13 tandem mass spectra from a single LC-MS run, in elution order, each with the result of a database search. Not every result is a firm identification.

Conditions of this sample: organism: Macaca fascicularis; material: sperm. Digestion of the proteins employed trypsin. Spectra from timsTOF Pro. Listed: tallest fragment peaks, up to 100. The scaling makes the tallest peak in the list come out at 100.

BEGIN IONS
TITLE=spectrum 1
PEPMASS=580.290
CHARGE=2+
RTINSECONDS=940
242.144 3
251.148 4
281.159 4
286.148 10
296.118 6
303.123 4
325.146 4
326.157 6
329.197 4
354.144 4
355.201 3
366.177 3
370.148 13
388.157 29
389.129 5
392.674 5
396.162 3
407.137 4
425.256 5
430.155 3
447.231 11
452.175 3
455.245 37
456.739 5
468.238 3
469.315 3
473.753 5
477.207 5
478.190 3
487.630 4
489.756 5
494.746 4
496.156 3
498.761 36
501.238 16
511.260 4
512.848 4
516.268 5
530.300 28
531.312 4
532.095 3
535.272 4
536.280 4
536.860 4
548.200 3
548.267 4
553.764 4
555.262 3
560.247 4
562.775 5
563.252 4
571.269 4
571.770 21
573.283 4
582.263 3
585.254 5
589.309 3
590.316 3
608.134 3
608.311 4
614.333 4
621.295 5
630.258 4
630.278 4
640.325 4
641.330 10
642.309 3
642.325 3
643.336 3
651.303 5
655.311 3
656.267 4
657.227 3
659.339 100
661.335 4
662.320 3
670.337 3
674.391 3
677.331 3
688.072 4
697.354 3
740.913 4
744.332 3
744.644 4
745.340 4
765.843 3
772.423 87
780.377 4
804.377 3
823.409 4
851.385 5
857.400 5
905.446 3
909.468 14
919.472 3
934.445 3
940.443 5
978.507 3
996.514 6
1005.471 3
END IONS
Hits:
1. YSHLENIQR - 99%
Modifications: none
Theoretical neutral mass: 1158.5782 Da
Backbone bonds with an ion: 7 of 8
Specificity: one end was not made by the enzyme
Residues whose order the peaks leave open: Q8-R9
Peak annotations:
* 251.148 = HL internal
* 286.148 = y2-NH3
* 370.148 = b3-H2O
* 388.157 = b3
* 455.245 = y7++
* 489.756 = y8-H2O++
* 498.761 = y8++
* 501.238 = b4
* 530.300 = y4
* 571.770 = precursor-NH3++
* 630.278 = b5
* 641.330 = y5-H2O
* 642.325 = y5-NH3
* 659.339 = y5
* 744.332 = b6
* 772.423 = y6
* 857.400 = b7
* 909.468 = y7
* 978.507 = y8-H2O
* 996.514 = y8

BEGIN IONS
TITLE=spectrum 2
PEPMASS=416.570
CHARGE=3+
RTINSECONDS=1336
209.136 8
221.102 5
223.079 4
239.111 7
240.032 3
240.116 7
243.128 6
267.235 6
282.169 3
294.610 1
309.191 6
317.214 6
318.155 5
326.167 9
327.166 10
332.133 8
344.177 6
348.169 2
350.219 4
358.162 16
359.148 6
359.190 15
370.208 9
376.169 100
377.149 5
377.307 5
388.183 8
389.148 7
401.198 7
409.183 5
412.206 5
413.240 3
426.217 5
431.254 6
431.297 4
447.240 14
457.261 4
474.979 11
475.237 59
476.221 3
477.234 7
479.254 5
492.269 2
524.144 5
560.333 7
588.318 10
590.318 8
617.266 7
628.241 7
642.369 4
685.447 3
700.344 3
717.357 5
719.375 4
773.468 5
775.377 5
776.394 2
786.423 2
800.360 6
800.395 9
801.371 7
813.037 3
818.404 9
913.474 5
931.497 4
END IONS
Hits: none found

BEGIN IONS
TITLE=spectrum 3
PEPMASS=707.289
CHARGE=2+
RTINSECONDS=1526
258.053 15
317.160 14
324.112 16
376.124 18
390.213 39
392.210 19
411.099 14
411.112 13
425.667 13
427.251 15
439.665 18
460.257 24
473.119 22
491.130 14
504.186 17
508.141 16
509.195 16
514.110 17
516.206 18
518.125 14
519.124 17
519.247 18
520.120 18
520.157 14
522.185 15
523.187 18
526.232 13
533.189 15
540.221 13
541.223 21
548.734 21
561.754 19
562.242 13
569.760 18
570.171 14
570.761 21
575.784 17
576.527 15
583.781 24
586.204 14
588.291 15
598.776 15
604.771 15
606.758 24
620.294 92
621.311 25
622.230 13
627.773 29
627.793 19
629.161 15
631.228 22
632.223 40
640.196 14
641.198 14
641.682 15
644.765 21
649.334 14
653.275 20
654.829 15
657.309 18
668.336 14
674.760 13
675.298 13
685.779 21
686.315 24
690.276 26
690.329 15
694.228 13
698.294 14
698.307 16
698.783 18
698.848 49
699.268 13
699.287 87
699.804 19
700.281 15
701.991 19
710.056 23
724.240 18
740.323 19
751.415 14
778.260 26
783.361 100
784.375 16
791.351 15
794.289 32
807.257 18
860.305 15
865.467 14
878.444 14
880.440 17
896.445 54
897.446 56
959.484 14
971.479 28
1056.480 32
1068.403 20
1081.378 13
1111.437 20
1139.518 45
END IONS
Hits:
1. C(cam)NT(-h2o)C(cam)IYTEGWK - 90%
Modifications: carbamidomethylation on C1, dehydration on T3 and carbamidomethylation on C4
Theoretical neutral mass: 1412.5853 Da
Backbone bonds with an ion: 7 of 10
Residues whose order the peaks leave open: C1-N2, G9-K11
Peak annotations:
* 258.053 = b2-NH3
* 390.213 = y3
* 519.247 = y4
* 561.754 = y9-NH3++
* 620.294 = y5
* 631.228 = b5
* 698.294 = precursor-H2O++
* 698.783 = precursor-NH3++
* 783.361 = y6
* 794.289 = b6
* 878.444 = y7-H2O
* 896.445 = y7
* 897.446 = y7 isotope
* 1056.480 = y8
* 1139.518 = y9

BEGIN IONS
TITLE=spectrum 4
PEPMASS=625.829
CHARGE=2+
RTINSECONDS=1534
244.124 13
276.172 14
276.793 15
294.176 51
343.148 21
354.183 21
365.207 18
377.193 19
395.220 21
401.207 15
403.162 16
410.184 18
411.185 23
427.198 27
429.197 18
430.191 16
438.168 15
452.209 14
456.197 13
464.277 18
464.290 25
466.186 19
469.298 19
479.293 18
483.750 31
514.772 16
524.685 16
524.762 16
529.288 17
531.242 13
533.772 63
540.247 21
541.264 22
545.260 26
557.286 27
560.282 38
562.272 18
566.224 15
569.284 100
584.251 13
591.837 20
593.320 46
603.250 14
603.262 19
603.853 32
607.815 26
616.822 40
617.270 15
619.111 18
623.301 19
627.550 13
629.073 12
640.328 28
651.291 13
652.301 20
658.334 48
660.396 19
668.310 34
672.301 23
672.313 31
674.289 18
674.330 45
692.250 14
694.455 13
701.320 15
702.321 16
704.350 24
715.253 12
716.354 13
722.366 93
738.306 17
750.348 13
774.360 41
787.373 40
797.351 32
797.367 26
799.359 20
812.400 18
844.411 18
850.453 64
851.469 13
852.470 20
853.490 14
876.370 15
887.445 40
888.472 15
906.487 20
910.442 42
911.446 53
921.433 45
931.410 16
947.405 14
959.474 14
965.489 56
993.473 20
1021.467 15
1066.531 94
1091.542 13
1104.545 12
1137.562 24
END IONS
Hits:
1. IATDKEEVAFK - 99%
Modifications: none
Theoretical neutral mass: 1249.6554 Da
Backbone bonds with an ion: 10 of 10
Specificity: one end was not made by the enzyme
Residues whose order the peaks leave open: none
Peak annotations:
* 294.176 = y2
* 365.207 = y3
* 401.207 = b4
* 464.290 = y4
* 524.762 = y9-H2O++
* 529.288 = b5
* 533.772 = y9++
* 560.282 = y10-H2O++
* 569.284 = y10++
* 593.320 = y5
* 616.822 = precursor-H2O++
* 640.328 = b6-H2O
* 658.334 = b6
* 704.350 = y6-H2O
* 722.366 = y6
* 787.373 = b7
* 850.453 = y7
* 965.489 = y8
* 1066.531 = y9
* 1104.545 = b10
* 1137.562 = y10

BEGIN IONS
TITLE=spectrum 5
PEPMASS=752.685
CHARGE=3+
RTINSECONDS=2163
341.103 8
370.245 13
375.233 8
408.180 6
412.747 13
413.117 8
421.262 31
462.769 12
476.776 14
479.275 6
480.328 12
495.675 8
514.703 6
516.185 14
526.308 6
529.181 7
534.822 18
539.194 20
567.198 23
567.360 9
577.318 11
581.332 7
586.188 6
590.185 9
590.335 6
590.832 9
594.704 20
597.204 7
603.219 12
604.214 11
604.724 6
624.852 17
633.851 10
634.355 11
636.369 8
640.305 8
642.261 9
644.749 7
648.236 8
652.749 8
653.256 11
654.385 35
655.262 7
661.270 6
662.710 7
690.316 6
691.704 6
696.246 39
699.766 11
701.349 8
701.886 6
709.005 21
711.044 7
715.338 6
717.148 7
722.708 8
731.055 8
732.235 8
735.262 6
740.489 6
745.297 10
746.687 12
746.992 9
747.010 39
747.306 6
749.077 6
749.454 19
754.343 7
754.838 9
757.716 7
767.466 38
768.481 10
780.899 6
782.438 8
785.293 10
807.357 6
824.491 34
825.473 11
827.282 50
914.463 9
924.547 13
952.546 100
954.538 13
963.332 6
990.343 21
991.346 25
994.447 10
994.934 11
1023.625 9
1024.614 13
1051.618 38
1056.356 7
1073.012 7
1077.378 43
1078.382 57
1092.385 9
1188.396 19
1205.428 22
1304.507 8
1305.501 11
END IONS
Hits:
1. IRPISSIGQVQSYMEHHC(cam)N - 99%
Modifications: carbamidomethylation on C18
Theoretical neutral mass: 2255.0576 Da
Backbone bonds with an ion: 12 of 18
Specificity: one end was not made by the enzyme
Residues whose order the peaks leave open: I1-I4, H16-N19
Peak annotations:
* 375.233 = b7-H2O++
* 412.747 = b8++
* 413.117 = y3-NH3
* 476.776 = b9++
* 480.328 = b4
* 495.675 = y7++
* 526.308 = b10++
* 539.194 = y8++
* 567.198 = y4
* 567.360 = b5
* 581.332 = b11-H2O++
* 590.335 = b11++
* 590.832 = b11++ isotope
* 594.704 = y9-NH3++
* 603.219 = y9++
* 624.852 = b12-H2O++
* 633.851 = b12++
* 634.355 = b12++ isotope
* 636.369 = b6-H2O
* 652.749 = y10++
* 653.256 = y10++ isotope
* 654.385 = b6
* 696.246 = y5
* 745.297 = y12++
* 746.687 = precursor-H2O+++
* 747.010 = precursor-NH3+++
* 749.454 = b7-H2O
* 767.466 = b7
* 780.899 = b14++
* 824.491 = b8
* 827.282 = y6
* 924.547 = a9
* 952.546 = b9
* 990.343 = y7
* 991.346 = y7 isotope
* 1023.625 = a10
* 1051.618 = b10
* 1077.378 = y8
* 1078.382 = y8 isotope
* 1188.396 = y9-NH3
* 1205.428 = y9
* 1304.507 = y10
* 1305.501 = y10 isotope

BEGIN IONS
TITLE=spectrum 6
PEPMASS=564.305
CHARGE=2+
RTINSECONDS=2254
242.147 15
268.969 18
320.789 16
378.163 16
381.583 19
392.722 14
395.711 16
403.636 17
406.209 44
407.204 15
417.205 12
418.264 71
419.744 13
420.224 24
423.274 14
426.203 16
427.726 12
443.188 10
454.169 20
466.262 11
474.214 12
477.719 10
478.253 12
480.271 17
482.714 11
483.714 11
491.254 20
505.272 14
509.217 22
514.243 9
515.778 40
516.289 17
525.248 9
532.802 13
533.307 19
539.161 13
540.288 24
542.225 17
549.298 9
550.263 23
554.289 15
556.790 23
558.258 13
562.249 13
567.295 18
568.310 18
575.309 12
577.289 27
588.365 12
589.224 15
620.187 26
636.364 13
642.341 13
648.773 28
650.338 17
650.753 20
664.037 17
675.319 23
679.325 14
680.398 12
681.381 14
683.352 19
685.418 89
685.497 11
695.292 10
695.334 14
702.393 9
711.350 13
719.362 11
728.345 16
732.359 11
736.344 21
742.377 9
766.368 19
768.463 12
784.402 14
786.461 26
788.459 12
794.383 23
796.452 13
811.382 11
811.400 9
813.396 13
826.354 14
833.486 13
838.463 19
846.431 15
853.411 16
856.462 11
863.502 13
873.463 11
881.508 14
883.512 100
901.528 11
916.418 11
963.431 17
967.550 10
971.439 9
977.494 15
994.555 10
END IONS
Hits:
1. PM(ox)PTPGLTLGK - 99%
Modifications: oxidation on M2
Theoretical neutral mass: 1126.6056 Da
Backbone bonds with an ion: 7 of 10
Specificity: one end was not made by the enzyme
Residues whose order the peaks leave open: G6-L7, L9-K11
Peak annotations:
* 418.264 = y4
* 443.188 = b4
* 466.262 = PTPGL internal
* 515.778 = y10++
* 588.365 = y6
* 685.418 = y7
* 768.463 = y8-H2O
* 786.461 = y8
* 811.400 = b8
* 883.512 = y9

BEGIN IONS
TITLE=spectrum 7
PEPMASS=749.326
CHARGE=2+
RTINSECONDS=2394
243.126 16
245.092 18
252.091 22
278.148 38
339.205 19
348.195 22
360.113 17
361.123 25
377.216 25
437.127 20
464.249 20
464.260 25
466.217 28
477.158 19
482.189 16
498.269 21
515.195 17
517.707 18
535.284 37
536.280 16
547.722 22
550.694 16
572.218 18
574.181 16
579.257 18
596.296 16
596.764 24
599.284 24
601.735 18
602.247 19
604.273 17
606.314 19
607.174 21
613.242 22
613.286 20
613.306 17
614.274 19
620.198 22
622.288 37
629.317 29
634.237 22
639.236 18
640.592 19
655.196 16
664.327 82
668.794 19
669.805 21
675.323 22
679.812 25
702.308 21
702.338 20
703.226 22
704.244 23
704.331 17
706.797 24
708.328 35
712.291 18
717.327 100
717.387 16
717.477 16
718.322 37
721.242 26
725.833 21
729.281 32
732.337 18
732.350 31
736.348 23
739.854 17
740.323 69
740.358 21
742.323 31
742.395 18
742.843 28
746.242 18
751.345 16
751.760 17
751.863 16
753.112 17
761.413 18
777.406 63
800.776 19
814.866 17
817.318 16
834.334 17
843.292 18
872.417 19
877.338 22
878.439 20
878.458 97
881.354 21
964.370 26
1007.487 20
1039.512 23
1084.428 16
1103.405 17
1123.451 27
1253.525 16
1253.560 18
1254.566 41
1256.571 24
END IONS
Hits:
1. PM(ox)DMETIEASVMK - 98%
Modifications: oxidation on M2
Theoretical neutral mass: 1496.6561 Da
Backbone bonds with an ion: 10 of 12
Residues whose order the peaks leave open: P1-M2, M12-K13
Peak annotations:
* 245.092 = b2
* 278.148 = y2
* 360.113 = b3
* 377.216 = y3
* 464.249 = y4
* 477.158 = DMET internal
* 535.284 = y5
* 620.198 = b5
* 664.327 = y6
* 703.226 = b6-H2O
* 717.327 = precursor-CH4SO++
* 721.242 = b6
* 740.323 = precursor-H2O++
* 777.406 = y7
* 834.334 = b7
* 878.458 = y8
* 1007.487 = y9
* 1103.405 = b10-H2O
* 1253.560 = y11

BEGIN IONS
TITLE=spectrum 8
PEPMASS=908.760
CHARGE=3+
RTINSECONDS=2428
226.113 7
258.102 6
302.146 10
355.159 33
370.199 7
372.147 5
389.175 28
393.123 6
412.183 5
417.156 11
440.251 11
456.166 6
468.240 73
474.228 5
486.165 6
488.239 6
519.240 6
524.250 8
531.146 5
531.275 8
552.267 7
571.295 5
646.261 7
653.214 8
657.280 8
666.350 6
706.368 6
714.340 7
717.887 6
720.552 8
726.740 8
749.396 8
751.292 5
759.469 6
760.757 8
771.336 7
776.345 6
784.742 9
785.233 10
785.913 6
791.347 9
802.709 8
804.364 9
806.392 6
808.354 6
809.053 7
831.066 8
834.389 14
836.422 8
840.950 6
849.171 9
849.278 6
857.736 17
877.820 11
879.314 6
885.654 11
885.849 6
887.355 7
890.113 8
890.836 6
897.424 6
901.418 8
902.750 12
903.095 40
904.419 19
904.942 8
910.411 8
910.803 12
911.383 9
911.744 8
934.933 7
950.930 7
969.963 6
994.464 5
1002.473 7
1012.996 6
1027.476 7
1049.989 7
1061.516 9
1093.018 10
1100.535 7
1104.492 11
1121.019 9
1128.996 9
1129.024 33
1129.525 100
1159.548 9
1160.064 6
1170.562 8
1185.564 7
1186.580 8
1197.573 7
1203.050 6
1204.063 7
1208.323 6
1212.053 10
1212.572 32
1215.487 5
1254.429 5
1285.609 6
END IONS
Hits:
1. PGAELPTGTHVLFLHHTEC(cam)THSPW - 90%
Modifications: carbamidomethylation on C19
Theoretical neutral mass: 2723.2915 Da
Backbone bonds with an ion: 11 of 23
Residues whose order the peaks leave open: P1-G2, P6-T7, G8-T9, H10-L12, F13-L14, H16-H21, P23-W24
Peak annotations:
* 226.113 = b3
* 302.146 = y2
* 355.159 = b4
* 389.175 = y3
* 468.240 = b5
* 646.261 = y10++
* 666.350 = b7
* 776.345 = y12++
* 785.913 = b15++
* 806.392 = b9-H2O
* 902.750 = precursor-H2O+++
* 903.095 = precursor-NH3+++
* 950.930 = y15++
* 1129.024 = y19++
* 1159.548 = b21-H2O++
* 1185.564 = y20++
* 1203.050 = b22-H2O++
* 1212.053 = b22++
* 1285.609 = y22++

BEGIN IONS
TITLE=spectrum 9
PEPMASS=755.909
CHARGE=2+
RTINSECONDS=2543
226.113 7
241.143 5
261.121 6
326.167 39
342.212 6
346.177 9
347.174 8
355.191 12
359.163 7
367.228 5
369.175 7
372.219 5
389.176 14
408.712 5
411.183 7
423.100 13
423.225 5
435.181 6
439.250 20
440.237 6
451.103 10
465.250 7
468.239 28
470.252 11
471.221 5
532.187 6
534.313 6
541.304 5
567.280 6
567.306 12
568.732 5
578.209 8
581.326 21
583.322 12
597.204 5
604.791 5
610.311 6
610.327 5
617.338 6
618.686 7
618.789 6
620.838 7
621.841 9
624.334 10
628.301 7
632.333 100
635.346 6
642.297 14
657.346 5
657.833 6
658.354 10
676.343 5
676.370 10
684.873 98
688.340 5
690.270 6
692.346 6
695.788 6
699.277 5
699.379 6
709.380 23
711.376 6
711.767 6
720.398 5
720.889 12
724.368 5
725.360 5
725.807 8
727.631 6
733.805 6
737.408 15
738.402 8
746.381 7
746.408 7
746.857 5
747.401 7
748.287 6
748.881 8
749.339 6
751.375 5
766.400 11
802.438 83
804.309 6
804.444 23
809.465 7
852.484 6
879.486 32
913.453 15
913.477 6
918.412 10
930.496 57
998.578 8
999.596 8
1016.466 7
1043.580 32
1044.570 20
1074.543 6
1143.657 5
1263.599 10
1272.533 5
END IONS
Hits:
1. AAPEVLQGIPYQPK - 99%
Modifications: none
Theoretical neutral mass: 1509.8191 Da
Backbone bonds with an ion: 9 of 13
Specificity: one end was not made by the enzyme
Residues whose order the peaks leave open: P3-E4, P10-Y11, Q12-K14
Peak annotations:
* 261.121 = PY internal
* 326.167 = PEV internal
* 355.191 = y3-NH3
* 369.175 = b4
* 372.219 = y3
* 389.176 = PYQ internal
* 439.250 = PEVL internal
* 468.239 = b5
* 567.306 = PEVLQ internal
* 581.326 = b6
* 632.333 = y5
* 684.873 = y12++
* 692.346 = b7-NH3
* 709.380 = b7
* 720.398 = y13++
* 747.401 = precursor-NH3++
* 766.400 = b8
* 802.438 = y7
* 879.486 = b9
* 913.477 = y8-NH3
* 930.496 = y8
* 1043.580 = y9

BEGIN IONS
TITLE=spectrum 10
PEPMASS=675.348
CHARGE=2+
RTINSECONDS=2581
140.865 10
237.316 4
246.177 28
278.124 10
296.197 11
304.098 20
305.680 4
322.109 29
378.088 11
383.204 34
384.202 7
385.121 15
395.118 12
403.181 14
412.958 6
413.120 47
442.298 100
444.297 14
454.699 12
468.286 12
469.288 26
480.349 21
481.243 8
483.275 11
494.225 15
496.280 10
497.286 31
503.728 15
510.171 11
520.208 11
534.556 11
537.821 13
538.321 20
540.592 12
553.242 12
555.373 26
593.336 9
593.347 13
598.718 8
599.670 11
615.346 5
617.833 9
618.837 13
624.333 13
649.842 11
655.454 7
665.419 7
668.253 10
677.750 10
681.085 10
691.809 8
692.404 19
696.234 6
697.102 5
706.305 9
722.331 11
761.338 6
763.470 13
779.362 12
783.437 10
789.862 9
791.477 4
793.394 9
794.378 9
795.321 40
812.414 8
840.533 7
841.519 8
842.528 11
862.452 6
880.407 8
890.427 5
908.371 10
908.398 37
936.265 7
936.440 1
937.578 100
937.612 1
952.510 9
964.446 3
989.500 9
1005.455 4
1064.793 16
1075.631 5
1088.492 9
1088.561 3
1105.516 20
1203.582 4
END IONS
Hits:
1. DC(cam)HPWVLPVVK - 99%
Modifications: carbamidomethylation on C2
Theoretical neutral mass: 1348.6962 Da
Backbone bonds with an ion: 9 of 10
Specificity: one end was not made by the enzyme
Residues whose order the peaks leave open: W5-V6
Peak annotations:
* 246.177 = y2
* 383.204 = PWV internal
* 385.121 = a3
* 395.118 = b3-H2O
* 413.120 = b3
* 442.298 = y4
* 454.699 = b7++
* 469.288 = y8++
* 494.225 = b8-H2O++
* 510.171 = b4
* 537.821 = y9++
* 555.373 = y5
* 593.336 = PWVLP internal
* 617.833 = y10++
* 692.404 = PWVLPV internal
* 795.321 = b6
* 840.533 = y7
* 880.407 = a7
* 908.398 = b7
* 937.578 = y8
* 1005.455 = b8
* 1203.582 = b10

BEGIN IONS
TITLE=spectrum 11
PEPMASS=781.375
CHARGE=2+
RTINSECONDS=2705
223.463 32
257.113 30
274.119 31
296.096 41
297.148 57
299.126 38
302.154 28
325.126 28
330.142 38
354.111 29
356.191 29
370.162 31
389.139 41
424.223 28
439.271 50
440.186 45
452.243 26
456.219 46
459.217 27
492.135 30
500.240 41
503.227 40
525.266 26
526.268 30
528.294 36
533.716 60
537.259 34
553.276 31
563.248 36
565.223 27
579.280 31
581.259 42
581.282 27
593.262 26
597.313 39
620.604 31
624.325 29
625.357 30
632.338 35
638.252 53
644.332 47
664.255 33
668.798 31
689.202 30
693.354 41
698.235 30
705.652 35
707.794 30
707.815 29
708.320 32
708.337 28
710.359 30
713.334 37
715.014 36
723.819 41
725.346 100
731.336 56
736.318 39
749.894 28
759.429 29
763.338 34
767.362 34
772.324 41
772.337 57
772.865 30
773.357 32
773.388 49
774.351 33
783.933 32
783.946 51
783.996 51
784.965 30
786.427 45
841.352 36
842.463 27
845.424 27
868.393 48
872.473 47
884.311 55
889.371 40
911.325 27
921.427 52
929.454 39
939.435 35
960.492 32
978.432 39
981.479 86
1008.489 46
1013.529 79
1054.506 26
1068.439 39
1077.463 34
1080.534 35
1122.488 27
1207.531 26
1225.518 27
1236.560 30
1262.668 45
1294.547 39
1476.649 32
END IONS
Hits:
1. LC(cam)N(-nh3)IPLEDVTNYK - 40%
Peak annotations:
* 274.119 = b2
* 354.111 = b3-NH3
* 424.223 = y3
* 525.266 = y4
* 553.276 = a5
* 563.248 = b5-H2O
* 581.282 = b5
* 624.325 = y5
* 772.865 = precursor-NH3++
* 868.393 = y7
* 981.479 = y8

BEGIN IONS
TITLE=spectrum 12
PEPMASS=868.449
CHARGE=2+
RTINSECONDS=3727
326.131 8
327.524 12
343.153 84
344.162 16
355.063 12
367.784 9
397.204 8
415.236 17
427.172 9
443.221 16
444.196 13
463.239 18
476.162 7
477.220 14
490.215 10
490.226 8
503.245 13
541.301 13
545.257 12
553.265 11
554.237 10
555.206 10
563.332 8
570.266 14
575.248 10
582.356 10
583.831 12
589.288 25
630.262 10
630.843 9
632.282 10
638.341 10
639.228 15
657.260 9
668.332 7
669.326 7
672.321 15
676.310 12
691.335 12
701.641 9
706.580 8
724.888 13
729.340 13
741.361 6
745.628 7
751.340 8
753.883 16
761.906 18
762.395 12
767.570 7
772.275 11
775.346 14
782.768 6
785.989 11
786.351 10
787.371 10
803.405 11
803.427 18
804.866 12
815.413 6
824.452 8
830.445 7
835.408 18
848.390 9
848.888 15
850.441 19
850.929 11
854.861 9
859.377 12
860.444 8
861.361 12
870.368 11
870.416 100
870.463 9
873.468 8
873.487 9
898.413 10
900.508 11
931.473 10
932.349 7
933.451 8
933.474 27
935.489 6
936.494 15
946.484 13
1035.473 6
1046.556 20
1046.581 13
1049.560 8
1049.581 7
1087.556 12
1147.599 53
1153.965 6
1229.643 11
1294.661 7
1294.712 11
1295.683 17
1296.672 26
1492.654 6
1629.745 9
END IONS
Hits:
1. VNEVFTIDDTLQTLK - 65%
Peak annotations:
* 326.131 = b3-NH3
* 589.288 = b5
* 761.906 = y13++
* 803.427 = b7
* 933.474 = y8
* 1046.581 = y9
* 1147.599 = y10
* 1294.712 = y11

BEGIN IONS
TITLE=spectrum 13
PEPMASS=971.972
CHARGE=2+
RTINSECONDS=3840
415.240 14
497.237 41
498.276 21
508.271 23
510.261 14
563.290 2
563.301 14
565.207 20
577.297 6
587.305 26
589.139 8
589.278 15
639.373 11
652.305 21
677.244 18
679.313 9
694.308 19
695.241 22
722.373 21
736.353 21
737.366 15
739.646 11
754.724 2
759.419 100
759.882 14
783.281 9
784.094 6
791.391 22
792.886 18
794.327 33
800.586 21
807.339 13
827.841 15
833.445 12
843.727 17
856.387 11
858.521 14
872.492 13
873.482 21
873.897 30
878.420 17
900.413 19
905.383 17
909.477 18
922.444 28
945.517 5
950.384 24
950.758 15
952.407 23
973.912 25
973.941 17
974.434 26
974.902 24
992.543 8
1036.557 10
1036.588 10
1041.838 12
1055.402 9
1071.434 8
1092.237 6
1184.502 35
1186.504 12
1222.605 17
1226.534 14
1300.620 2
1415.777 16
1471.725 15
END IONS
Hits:
1. VN(deam)FGPYDNYIPVSELSK - 70%
Peak annotations:
* 563.301 = y5
* 679.313 = b6
* 759.419 = y7
* 791.391 = y14++
* 794.327 = b7
* 872.492 = y8
* 922.444 = y16++
* 1071.434 = b9
* 1184.502 = b10